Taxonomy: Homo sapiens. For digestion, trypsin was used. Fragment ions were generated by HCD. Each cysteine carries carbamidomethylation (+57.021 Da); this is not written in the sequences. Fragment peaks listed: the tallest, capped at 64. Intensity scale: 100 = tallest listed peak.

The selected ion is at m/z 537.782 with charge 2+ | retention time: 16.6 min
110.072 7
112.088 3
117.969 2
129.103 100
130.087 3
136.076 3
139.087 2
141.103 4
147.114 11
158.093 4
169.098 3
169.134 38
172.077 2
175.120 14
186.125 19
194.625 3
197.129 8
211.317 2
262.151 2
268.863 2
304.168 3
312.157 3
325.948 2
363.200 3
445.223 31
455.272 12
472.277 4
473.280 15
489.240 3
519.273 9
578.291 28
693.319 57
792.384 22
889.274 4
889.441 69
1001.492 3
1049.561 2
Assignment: GKPVDSQTSR [99%]
Chemical formula: C43H75N15O17
Calculated monoisotopic mass: 1073.5465 Da
Bonds covered: 7 of 9
Taxon: Homo sapiens
Precursor neutral mass: 1073.549 Da
Residues the ladder does not order: G1-K2, S6-Q7
Peak identities:
imm(R-NH3): 112.09
y1-NH3: 158.09
b2-NH3: 169.10
internal-PV-CO: 169.13
y1: 175.12
b2: 186.13
internal-PV: 197.13
y2: 262.15
internal-PVD: 312.16
y3: 363.20
y8++: 445.22
y5: 578.29
y6: 693.32
y7: 792.38
y8: 889.44